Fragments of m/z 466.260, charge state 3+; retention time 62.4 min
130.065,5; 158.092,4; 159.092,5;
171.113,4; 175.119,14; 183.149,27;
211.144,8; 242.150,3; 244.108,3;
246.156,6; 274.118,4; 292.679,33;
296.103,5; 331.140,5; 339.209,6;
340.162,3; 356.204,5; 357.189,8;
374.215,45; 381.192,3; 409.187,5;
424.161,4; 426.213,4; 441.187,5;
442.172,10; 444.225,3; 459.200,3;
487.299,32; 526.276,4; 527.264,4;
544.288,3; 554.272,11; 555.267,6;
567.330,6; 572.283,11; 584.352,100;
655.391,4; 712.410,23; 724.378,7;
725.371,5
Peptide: QSWGLLGAPIQAR - 99%
Monoisotopic mass: 1395.7623 Da
Intensity explained: 88%
Backbone bonds with an ion: 9 of 12
Protein: Coiled-coil domain-containing protein 22 (CCDC22, O60826)
Measured neutral mass: 1395.758 Da
Stretches of unproven order: Q1-G4
Peak annotations: 158.092 = y_1-17; 159.092 = imm W; 171.113 = int GL; 175.119 = y_1; 183.149 = int PI-28; 211.144 = int PI; 242.150 = int IQ; 244.108 = int WG; 246.156 = y_2; 274.118 = int SW; 292.679 = y_5^2; 331.140 = int SWG; 356.204 = y_3-18; 357.189 = y_3-17; 374.215 = y_3; 441.187 = b_4-18; 442.172 = b_4-17; 444.225 = int SWGL; 459.200 = b_4; 487.299 = y_4; 544.288 = a_5; 554.272 = b_5-18; 567.330 = y_5-17; 572.283 = b_5; 584.352 = y_5; 655.391 = y_6; 712.410 = y_7; 724.378 = b_7-18

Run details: The sample was obtained from Homo sapiens. Peptides were produced with trypsin as the protease. Tandem mass spectra were obtained by HCD.